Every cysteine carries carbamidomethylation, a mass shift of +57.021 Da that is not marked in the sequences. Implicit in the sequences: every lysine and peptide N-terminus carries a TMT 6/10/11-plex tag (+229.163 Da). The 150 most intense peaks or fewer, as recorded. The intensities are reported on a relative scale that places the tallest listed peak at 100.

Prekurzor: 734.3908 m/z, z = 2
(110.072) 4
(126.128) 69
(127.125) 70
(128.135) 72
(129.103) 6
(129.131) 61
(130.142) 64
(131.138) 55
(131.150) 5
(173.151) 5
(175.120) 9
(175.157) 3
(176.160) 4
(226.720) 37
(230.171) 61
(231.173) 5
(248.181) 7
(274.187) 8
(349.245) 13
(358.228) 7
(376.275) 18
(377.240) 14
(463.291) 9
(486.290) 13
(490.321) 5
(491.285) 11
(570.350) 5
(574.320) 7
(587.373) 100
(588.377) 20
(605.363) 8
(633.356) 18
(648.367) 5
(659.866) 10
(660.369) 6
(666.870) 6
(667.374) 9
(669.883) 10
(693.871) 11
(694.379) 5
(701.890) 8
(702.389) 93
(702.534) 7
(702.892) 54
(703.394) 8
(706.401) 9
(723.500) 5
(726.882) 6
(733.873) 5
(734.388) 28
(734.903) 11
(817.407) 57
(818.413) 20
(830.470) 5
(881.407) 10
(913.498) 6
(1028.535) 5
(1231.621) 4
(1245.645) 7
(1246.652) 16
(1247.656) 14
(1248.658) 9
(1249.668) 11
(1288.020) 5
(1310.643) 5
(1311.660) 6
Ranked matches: {"FNM[Oxidation]QDPNK": "99%"}
Modifications: oxidation on M3 | Monoisotopic mass: 1466.7593 Da | Intensity explained: 70% | Bonds covered: 6 of 7 | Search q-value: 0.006 | Observed mass: 1466.767 Da
Fragment ions: 126.128 tag reporter, 127.125 tag reporter, 128.135 tag reporter, 129.131 tag reporter, 130.142 tag reporter, 131.138 tag reporter, 131.150 tag reporter, 230.171 whole tag, 231.173 whole tag isotope, 349.245 a1, 376.275 y1, 377.240 b1, 463.291 a2, 490.321 y2, 491.285 b2, 570.350 y3-NH3, 574.320 b3-CH4SO, 587.373 y3, 588.377 y3 isotope, 702.389 b4-CH4SO, 703.394 b4-CH4SO isotope, 734.388 parent 2+, 817.407 b5-CH4SO, 818.413 b5-CH4SO isotope, 830.470 y5, 881.407 b5, 913.498 y6-CH4SO

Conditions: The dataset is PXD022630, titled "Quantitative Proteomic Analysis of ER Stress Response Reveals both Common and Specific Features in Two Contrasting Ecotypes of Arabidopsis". Organism of origin: Arabidopsis thaliana. Peptides were produced with trypsin as the protease. For these measurements the instrument was Q Exactive and fragmentation was done by HCD.